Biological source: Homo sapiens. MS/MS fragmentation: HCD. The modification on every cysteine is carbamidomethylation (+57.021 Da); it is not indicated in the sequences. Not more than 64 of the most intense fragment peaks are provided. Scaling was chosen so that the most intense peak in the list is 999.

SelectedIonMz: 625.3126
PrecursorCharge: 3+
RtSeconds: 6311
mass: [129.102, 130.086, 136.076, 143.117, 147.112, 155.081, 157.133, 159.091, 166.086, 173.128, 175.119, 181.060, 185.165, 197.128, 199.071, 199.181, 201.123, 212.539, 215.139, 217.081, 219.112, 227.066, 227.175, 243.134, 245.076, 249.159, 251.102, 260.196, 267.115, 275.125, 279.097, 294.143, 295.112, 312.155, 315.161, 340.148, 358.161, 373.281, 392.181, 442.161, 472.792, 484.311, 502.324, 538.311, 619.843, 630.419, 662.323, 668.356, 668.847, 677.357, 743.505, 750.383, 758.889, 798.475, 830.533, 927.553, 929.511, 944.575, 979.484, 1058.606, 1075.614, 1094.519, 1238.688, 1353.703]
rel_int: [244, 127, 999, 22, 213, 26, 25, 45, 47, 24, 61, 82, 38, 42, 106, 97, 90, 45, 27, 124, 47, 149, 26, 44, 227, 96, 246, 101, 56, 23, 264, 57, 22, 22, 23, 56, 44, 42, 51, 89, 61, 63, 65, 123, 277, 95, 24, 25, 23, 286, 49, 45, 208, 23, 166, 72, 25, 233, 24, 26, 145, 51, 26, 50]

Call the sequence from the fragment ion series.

The precursor sits at m/z 625.3126 with charge 3+, so the neutral mass is 1872.916 Da.

Reading the y ions from the C-terminus, with water plus a proton (19.018) as the start:
y1 147.112: +128.094 = K
y2 260.196: +113.084 = L/I
y3 373.281: +113.085 = L/I
y4 502.324: +129.043 = E
y5 630.419: +128.095 = K
y6 743.505: +113.086 = L/I
y7 830.533: +87.028 = S
y8 944.575: +114.042 = N
y9 1075.614: +131.039 = M
y10 1238.688: +163.074 = Y
y11 1353.703: +115.015 = D
What is left from the last y ion to MH+: 520.22 = residues left unassigned

b ladder as read from the N-terminus, with a proton (1.007) as the base:
b2 245.076: +244.069 = a mass that would fit D + E, or M(+15.99) + P
b3 358.161: +113.085 = L/I

Across the two ladders, b 358.161 to the complement of y 1353.703: 163.07 = Y

What the steps support is (244.069 Da)LYDYMNSLKELLK; they leave the rest open. Read L as L or I.

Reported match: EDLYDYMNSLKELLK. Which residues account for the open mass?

ED accounts for the 244.069 gap (calc. 244.070).
Peptide mass: 1872.918 Da (calculated).

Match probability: 0.99
Matched peaks: 129.10 [y1-H2O] | 130.09 [y1-NH3] | 136.08 [imm(Y)] | 147.11 [y1] | 173.13 [internal SL-CO] | 199.18 [internal LL-CO] | 201.12 [internal SL] | 215.14 [internal EL-CO] | 217.08 [a2] | 227.07 [b2-H2O] | 227.18 [internal LL] | 243.13 [internal EL] | 245.08 [b2] | 251.10 [internal YD-CO] | 260.20 [y2] | 267.12 [internal YM-CO] | 279.10 [internal YD] | 295.11 [internal YM] | 340.15 [b3-H2O] | 358.16 [b3] | 373.28 [y3] | 392.18 [internal DLY] | 442.16 [internal YDY] | 472.79 [y8(2+)] | 484.31 [y4-H2O] | 502.32 [y4] | 538.31 [y9(2+)] | 619.84 [y10(2+)] | 630.42 [y5] | 668.36 [y11-H2O(2+)] | 668.85 [y11-NH3(2+)] | 677.36 [y11(2+)] | 743.51 [y6] | 758.89 [y12(2+)] | 830.53 [y7] | 927.55 [y8-NH3] | 944.58 [y8] | 1075.61 [y9] | 1238.69 [y10] | 1353.70 [y11]